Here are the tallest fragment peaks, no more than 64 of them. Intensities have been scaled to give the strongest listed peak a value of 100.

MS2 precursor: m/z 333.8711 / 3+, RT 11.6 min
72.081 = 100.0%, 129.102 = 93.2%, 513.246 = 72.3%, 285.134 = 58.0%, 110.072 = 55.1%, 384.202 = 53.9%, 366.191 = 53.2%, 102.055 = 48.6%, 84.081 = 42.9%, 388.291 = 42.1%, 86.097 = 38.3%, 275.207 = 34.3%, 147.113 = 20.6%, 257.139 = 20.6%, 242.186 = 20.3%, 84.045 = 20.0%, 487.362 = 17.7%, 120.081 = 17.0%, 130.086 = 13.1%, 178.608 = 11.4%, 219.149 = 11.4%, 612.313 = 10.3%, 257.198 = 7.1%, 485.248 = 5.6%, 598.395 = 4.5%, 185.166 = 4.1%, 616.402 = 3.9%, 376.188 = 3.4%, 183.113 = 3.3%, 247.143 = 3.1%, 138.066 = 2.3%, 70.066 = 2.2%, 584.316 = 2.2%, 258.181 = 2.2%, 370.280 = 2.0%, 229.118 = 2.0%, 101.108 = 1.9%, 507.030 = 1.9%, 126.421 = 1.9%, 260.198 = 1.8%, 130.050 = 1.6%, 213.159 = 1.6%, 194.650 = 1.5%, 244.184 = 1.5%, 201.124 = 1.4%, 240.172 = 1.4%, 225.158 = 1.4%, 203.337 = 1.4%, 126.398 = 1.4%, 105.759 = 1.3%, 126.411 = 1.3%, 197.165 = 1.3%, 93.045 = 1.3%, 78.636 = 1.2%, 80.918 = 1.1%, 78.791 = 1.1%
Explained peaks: 147.113 = y1+, 275.207 = y2+, 388.291 = y3+, 194.650 = y3++, 487.362 = y4+, 244.184 = y4++, 616.402 = y5+, 285.134 = b2+, 384.202 = b3+, 513.246 = b4+, 612.313 = b5+, 129.102 = y1-H2O+, 130.086 = y1-NH3+, 257.198 = y2-H2O+, 258.181 = y2-NH3+, 370.280 = y3-H2O+, 598.395 = y5-H2O+, 366.191 = b3-H2O+, 257.139 = a2+, 485.248 = a4+, 584.316 = a5+, 185.166 = int. VL-CO, 201.124 = int. VE-CO, 213.159 = int. VL, 219.149 = int. FV-CO, 229.118 = int. VE, 242.186 = int. LK, 247.143 = int. FV, 376.188 = int. FVE, 72.081 = imm. V, 84.045 = imm. E-H2O, 84.081 = imm. K-NH3, 86.097 = imm. L/I, 101.108 = imm. K, 102.055 = imm. E, 110.072 = imm. H, 120.081 = imm. F
Interpretation: HFVEVLKK, probability 99%
PTMs: none | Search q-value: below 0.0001 | Protein match: DUF6604 domain-containing protein (SMACR_00693, A0A8S8ZWS8) | Taxon: Sordaria macrospora

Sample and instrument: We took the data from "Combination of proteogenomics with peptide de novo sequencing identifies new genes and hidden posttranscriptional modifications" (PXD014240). The material is from Sordaria macrospora. The sample: strain: R19027 (wild type); genotype: wild type; genome: PRJNA391581; material: mycelium; time: 7 days; medium: BMM liquid medium; method: trypsin digestion, pH 8. Peptides were generated by digestion with trypsin.